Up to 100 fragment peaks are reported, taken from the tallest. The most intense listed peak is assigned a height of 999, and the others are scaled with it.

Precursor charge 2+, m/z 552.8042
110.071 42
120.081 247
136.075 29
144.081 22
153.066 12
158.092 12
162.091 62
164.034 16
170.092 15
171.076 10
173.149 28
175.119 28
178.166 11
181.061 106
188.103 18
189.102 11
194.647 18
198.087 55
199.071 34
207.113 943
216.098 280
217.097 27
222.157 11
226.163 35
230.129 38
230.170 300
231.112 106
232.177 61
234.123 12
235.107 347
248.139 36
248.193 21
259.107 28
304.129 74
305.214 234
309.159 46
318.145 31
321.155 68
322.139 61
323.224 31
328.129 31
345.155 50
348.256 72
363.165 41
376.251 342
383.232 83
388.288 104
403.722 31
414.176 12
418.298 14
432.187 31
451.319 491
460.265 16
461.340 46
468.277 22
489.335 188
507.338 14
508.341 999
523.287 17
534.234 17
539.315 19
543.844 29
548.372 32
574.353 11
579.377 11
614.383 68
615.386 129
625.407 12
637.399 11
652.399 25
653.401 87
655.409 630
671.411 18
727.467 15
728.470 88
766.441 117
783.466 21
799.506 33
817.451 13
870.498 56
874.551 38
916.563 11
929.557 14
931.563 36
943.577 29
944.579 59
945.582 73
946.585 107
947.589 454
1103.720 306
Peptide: SFSQFGK[+304.2071]
Estimated confidence: very strong
Molecular formula: C45[13C]7H78N10[15N]2O14 | Explained intensity: 54% | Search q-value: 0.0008 | Source protein: Heterogeneous nuclear ribonucleoprotein Q (Syncrip, Q7TMK9) | Residues the ladder does not order: S1-F2
Assignments: y1 = 451.319; y2 = 508.341; y3 = 655.409; y4 = 783.466; y5 = 870.498; b2 = 235.107; b3 = 322.139; y3-H2O = 637.399; y4-NH3 = 766.441; b2-H2O = 217.097; b3-H2O = 304.129; b4-H2O = 432.187; a2 = 207.113; internal-SQ-CO = 188.103; internal-SQ-H2O = 198.087; internal-SQ = 216.098; internal-FSQ-H2O = 345.155; internal-FSQ = 363.165; immonium F = 120.081; cleaved tag = 305.214

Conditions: The sample comes from Mus musculus. Sample conditions: material: chondrocytes; extract: total protein (unenriched); fraction: 04. Digested with trypsin. Analysis was carried out on Orbitrap Fusion Lumos.